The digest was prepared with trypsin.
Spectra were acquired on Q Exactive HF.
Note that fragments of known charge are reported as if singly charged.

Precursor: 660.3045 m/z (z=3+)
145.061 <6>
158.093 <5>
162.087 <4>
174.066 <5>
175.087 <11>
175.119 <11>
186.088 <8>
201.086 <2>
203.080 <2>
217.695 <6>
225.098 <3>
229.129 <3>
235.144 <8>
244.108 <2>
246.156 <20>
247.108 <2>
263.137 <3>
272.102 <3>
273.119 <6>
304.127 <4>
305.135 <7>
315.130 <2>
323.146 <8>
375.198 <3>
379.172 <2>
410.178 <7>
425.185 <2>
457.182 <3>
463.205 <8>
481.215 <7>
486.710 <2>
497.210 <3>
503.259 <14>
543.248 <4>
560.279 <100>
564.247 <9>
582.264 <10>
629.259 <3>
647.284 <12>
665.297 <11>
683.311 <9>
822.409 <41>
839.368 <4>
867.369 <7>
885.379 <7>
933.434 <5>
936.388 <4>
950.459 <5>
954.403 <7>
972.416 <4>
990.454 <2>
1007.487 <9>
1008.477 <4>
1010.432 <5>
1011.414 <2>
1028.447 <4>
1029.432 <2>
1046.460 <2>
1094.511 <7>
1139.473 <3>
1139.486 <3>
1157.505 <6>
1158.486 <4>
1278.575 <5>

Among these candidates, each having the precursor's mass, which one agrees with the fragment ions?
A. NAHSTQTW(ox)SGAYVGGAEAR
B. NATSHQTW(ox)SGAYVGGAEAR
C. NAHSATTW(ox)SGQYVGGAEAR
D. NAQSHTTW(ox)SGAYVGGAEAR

Candidate C.

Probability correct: 0.90
Peaks accounted for: internal SG = 145.06, a2 = 158.09, y1 = 175.12, b2 = 186.09, internal AE = 201.09, internal HS = 225.10, y2-NH3 = 229.13, internal YV-CO = 235.14, y2 = 246.16, internal YV = 263.14, internal SGQ = 273.12, internal TW(ox) = 304.13, b3-H2O = 305.14, internal GGAE = 315.13, b3 = 323.15, y3 = 375.20, b4 = 410.18, b5-H2O = 463.21, b5 = 481.22, b9^2 = 486.71, y5 = 503.26, y6-NH3 = 543.25, y6 = 560.28, b6-H2O = 564.25, b6 = 582.26, b7-H2O = 665.30, b7 = 683.31, y8 = 822.41, b17^2 = 867.37, b8 = 885.38, y9-NH3 = 933.43, y9 = 950.46, b9-H2O = 954.40, b9 = 972.42, y10-NH3 = 990.45, y10 = 1007.49, b10-H2O = 1011.41, b10 = 1029.43, y11 = 1094.51, b11-H2O = 1139.49, b11 = 1157.51, y12-H2O = 1278.58